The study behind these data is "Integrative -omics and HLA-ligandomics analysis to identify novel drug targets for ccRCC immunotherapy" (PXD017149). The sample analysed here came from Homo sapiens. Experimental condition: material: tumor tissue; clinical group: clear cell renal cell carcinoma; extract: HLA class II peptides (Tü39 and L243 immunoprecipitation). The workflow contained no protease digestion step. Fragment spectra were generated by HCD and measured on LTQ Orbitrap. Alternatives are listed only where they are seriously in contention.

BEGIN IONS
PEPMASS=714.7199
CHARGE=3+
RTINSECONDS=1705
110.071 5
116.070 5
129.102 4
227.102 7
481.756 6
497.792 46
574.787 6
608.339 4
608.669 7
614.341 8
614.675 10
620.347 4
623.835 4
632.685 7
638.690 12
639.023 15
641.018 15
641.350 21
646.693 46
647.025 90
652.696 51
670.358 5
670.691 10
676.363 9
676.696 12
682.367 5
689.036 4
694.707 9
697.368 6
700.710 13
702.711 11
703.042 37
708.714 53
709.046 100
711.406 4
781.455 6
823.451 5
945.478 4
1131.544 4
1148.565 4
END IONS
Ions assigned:
116.070  y(1)+
781.455  y(7)+
497.792  y(9)++
623.835  y(11)++
652.696  y(16)+++
1148.565  b(9)+
574.787  b(9)++
227.102  y(2)-H2O+
823.451  y(14)-NH3++
1131.544  b(9)-NH3+
708.714  precursor-H2O+++
709.046  precursor-NH3+++
110.071  imm. H
Candidates, best first:
1) ADHRFLRHDGRLVARPEP, toss-up, 60%
Precursor neutral mass: 2141.138 Da